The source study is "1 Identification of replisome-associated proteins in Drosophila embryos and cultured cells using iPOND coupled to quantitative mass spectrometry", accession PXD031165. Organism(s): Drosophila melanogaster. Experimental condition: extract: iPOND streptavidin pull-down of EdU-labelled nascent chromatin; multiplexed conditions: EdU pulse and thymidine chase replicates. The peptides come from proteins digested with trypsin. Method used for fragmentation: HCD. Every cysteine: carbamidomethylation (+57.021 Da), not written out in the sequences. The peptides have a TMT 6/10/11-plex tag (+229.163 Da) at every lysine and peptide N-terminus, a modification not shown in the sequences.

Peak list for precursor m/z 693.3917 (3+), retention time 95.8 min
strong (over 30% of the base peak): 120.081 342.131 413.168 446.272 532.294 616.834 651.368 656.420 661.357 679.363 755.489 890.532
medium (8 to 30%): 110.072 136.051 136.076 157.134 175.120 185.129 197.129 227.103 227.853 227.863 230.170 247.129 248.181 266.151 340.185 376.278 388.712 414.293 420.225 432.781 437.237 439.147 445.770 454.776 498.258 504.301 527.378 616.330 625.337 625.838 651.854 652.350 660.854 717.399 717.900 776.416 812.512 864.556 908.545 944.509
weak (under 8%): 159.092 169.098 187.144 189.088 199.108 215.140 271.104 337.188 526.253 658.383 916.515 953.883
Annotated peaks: 247.129 y2, 532.294 y5, 414.293 b2, 527.378 b3, 656.420 b4, 755.489 b5, 908.545 b6, 454.776 b6^2, 625.337 b9^2, 660.854 b10^2, 717.399 b11^2, 890.532 b6-H2O, 445.770 b6-H2O^2, 616.330 b9-H2O^2, 651.854 b10-H2O^2, 342.131 PED internal, 413.168 PEDA internal, 526.253 PEDAL internal, 110.072 Imm-H, 230.170 cleaved tag, 661.357 b10^2 13C
ID: ALLEVH[Oxidation]PEDALLTIALD, probability 90%
Elemental formula: C91[13C]4H157N20[15N]O30; Precursor error: +1.1 ppm; Intensity explained: 42%; Bonds covered: 10 of 16; Protein match: NAD kinase 2, mitochondrial (Nadk2, A0A0B4KEG0); Location: 397-413; Species: Drosophila melanogaster; Observed mass: 2077.153 Da